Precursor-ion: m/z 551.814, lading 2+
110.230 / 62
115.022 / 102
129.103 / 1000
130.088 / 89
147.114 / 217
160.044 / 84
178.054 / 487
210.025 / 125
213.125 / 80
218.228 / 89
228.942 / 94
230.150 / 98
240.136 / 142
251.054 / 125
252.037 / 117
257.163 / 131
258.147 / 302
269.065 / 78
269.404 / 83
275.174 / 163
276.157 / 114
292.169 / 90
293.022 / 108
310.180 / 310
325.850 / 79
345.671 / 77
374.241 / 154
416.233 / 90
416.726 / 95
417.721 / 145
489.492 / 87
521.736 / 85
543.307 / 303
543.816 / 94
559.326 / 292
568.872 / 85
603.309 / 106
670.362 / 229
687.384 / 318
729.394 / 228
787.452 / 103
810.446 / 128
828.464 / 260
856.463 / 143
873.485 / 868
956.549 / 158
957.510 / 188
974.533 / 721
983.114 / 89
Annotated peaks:
- 129.103: y1-H2O
- 130.088: y1-NH3
- 147.114: y1
- 213.125: b2-NH3
- 230.150: b2
- 257.163: y2-H2O
- 258.147: y2-NH3
- 275.174: y2
- 292.169: b6-H2O++
- 374.241: y3
- 543.307: p-NH3++
- 559.326: y5
- 670.362: y6-NH3
- 687.384: y6
- 729.394: b7
- 810.446: b8-H2O
- 828.464: b8
- 856.463: y8-NH3
- 873.485: y8
- 957.510: y9-NH3
- 974.533: y9
Proposed peptide: KTSVQGQVQK [0.99]
Elemental formula: C46H83N15O16; Intensity explained: 64%; Protein's organism: Homo sapiens

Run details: The sample was sourced from Homo sapiens. The proteins had been digested by trypsin. The technique used to fragment the peptides was HCD.